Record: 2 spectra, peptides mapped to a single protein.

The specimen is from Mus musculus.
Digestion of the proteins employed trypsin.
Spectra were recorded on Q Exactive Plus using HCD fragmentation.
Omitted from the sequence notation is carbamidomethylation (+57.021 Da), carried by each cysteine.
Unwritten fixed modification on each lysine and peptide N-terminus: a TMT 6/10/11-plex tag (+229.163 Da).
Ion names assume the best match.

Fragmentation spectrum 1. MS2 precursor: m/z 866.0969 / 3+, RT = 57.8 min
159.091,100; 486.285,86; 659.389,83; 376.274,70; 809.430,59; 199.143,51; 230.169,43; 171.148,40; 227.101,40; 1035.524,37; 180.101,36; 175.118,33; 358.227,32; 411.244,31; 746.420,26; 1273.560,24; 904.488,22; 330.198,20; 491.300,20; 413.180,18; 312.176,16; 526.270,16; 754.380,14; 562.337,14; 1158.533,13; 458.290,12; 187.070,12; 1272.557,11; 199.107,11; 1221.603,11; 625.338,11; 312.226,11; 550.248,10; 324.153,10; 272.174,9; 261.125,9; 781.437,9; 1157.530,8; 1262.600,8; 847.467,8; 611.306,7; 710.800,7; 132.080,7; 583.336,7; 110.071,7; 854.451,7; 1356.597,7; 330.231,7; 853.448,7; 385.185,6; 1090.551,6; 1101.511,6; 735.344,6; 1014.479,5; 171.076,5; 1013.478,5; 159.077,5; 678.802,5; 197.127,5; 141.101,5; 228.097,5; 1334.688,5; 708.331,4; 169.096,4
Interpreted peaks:
internal PA-CO 141.101
internal GT 159.077
imm. W 159.091
internal PA 169.096
internal GE 187.070
internal PE-CO 199.107
internal PE 227.101
cleaved tag 230.169
internal PPE 324.153
y4++ 330.198
a1+ 330.231
b1+ 358.227
y1+ 376.274
internal PEW 413.180
a2+ 458.290
b2+ 486.285
y2+ 491.300
internal PPEPE 550.248
y3+ 562.337
b3+ 583.336
y4+ 659.389
y5+ 746.420
a5+ 781.437
b5+ 809.430
y6+ 847.467
y7+ 904.488
b7+ 1035.524
y9+ 1090.551
b8+ 1221.603
y11+ 1262.600
b9+ 1334.688
Likeliest peptide: QQPPEPEWIGDGEGTSPADK (confidence 0.99)

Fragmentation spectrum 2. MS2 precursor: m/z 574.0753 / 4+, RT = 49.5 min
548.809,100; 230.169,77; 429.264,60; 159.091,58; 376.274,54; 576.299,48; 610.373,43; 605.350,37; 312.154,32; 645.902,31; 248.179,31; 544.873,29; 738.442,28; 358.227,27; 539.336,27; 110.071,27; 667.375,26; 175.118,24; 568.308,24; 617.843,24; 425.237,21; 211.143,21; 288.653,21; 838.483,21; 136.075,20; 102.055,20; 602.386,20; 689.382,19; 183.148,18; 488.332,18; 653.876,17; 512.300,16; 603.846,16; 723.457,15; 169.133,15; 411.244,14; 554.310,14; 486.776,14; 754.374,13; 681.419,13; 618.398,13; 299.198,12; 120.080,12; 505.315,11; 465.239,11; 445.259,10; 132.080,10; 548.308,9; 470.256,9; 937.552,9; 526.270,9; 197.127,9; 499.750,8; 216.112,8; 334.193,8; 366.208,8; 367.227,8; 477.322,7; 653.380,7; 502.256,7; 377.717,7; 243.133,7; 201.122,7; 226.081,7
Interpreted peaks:
imm. E 102.055
cleaved tag 230.169
b1+ 358.227
y1+ 376.274
b2+ 429.264
y4++ 488.332
y2+ 505.315
b3-CH4SO+ 512.300
y5++ 544.873
a3+ 548.308
b3+ 576.299
y6++ 602.386
y3+ 618.398
y7++ 645.902
y8++ 681.419
b4+ 689.382
y9++ 738.442
Likeliest peptide: QAM[Oxidation]LENASDIKLEK (confidence 0.90)

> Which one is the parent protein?
ATP-binding cassette sub-family F member 1 (Abcf1, Q6P542).

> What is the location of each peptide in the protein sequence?
QQPPEPEWIGDGEGTSPADK (7-26), QAMLENASDIKLEK (287-300).

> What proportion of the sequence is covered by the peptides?
Covered: 34 of 837 residues = 4%.